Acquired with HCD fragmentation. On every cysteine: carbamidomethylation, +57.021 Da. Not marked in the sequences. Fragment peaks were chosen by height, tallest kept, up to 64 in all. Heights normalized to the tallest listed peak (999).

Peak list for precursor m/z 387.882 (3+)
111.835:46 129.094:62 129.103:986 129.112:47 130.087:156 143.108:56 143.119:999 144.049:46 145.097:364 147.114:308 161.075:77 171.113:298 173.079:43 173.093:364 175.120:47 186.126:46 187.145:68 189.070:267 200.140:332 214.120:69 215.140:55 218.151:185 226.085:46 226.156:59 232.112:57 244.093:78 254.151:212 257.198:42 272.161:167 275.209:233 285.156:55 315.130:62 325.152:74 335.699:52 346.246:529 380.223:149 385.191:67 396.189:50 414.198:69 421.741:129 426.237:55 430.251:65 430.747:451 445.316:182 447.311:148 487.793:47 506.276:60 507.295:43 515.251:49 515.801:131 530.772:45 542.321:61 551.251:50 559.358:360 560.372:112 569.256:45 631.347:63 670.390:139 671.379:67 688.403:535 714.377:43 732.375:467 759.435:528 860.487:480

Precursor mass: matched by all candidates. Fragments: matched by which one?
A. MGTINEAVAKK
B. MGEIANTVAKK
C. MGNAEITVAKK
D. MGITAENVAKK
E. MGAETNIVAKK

Option D.

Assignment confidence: secure
Ion assignments: 147.114 [y1], 275.209 [y2], 346.246 [y3], 445.316 [y4], 559.358 [y5], 688.403 [y6], 759.435 [y7], 380.223 [y7²⁺], 860.487 [y8], 430.747 [y8²⁺], 515.801 [y10²⁺], 189.070 [b2], 129.103 [y1-H2O], 130.087 [y1-NH3], 257.198 [y2-H2O], 670.390 [y6-H2O], 671.379 [y6-NH3], 335.699 [y6-H2O²⁺], 421.741 [y8-H2O²⁺], 385.191 [b4-H2O], 161.075 [a2], 143.119 [internal-GI-CO], 145.097 [internal-TA-CO], 171.113 [internal-GI], 173.093 [internal-TA], 186.126 [internal-NV-CO], 187.145 [internal-IT-CO], 200.140 [internal-AK], 214.120 [internal-NV], 215.140 [internal-IT], 226.085 [internal-EN-H2O], 244.093 [internal-EN], 254.151 [internal-GIT-H2O], 272.161 [internal-GIT], 285.156 [internal-NVA], 315.130 [internal-AEN], 414.198 [internal-AENV]